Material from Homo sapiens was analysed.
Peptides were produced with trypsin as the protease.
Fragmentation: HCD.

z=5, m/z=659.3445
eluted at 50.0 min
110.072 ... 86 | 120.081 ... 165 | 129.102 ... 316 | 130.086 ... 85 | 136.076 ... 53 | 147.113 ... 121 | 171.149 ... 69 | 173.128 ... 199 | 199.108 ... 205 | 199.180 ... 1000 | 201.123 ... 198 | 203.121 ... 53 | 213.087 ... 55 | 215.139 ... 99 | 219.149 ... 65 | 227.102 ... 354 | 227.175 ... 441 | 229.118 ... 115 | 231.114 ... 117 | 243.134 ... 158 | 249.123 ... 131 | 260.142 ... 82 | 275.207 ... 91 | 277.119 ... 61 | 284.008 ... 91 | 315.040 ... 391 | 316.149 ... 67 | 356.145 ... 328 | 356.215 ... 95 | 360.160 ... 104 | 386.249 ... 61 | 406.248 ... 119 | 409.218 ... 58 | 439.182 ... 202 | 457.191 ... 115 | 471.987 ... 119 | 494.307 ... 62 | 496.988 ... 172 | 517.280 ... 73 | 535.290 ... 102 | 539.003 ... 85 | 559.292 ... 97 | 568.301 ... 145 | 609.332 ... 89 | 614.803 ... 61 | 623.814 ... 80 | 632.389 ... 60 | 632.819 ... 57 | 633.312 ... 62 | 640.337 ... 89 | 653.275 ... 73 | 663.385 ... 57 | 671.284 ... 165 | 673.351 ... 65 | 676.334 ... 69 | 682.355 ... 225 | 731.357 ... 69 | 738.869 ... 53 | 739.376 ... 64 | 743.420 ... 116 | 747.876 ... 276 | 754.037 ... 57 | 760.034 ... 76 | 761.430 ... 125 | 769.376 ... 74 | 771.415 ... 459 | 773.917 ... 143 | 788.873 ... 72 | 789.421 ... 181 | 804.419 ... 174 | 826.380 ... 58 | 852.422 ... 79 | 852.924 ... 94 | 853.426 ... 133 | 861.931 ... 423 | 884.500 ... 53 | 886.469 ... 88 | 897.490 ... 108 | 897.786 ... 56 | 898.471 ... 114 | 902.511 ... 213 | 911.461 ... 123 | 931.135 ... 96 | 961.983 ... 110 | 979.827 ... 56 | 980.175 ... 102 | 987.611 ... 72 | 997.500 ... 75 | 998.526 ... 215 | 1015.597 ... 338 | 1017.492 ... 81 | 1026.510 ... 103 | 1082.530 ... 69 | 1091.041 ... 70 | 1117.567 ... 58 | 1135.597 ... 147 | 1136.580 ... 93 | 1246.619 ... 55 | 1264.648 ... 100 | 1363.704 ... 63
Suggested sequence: ILEFVGRSLPEETVDLMVEHTSFKEMKK (very high, 99%)
Theoretical neutral mass: 3291.6883 Da
Intensity explained: 68%
Backbone bonds with an ion: 22 of 27
Precursor neutral mass: 3291.686 Da
Peaks accounted for: {"y(1)": 147.113, "y(2)": 275.207, "y(3)": 406.248, "y(4)": 535.290, "y(5)": 663.385, "y(7)": 897.490, "y(8)": 998.526, "y(9)": 1135.597, "y(9) 2+": 568.301, "y(10)": 1264.648, "y(10) 2+": 632.819, "y(11)": 1363.704, "y(11) 2+": 682.355, "y(12) 2+": 747.876, "y(13) 2+": 804.419, "y(14) 2+": 861.931, "y(15) 2+": 911.461, "y(16) 2+": 961.983, "y(17) 2+": 1026.510, "y(18) 2+": 1091.041, "y(19) 3+": 760.034, "y(23) 3+": 897.786, "y(25) 3+": 979.827, "b(2)": 227.175, "b(3)": 356.215, "b(8)": 902.511, "b(9)": 1015.597, "y(1)-H2O": 129.102, "y(1)-NH3": 130.086, "y(4)-H2O": 517.280, "y(9)-H2O 2+": 559.292, "y(10)-H2O": 1246.619, "y(10)-H2O 2+": 623.814, "y(11)-H2O 2+": 673.351, "y(12)-H2O 2+": 738.869, "y(14)-H2O 2+": 852.924, "y(14)-NH3 2+": 853.426, "y(17)-H2O 2+": 1017.492, "y(18)-NH3 2+": 1082.530, "b(8)-H2O": 884.500, "a(2)": 199.180, "int(SL-CO)": 173.128, "int(PE-CO)": 199.108, "int(SL)": 201.123, "int(LE-CO)": 215.139, "int(PE)": 227.102, "int(DL)": 229.118, "int(LE)": 243.134, "int(EF-CO)": 249.123, "int(MK)": 260.142, "int(EF)": 277.119, "int(TVD)": 316.149, "int(PEE)": 356.145, "int(DLM)": 360.160, "int(PEET)": 457.191, "int(PEETVD)": 671.284, "Imm-H": 110.072, "Imm-F": 120.081, "y(12)-H2O 2+ 13C": 739.376}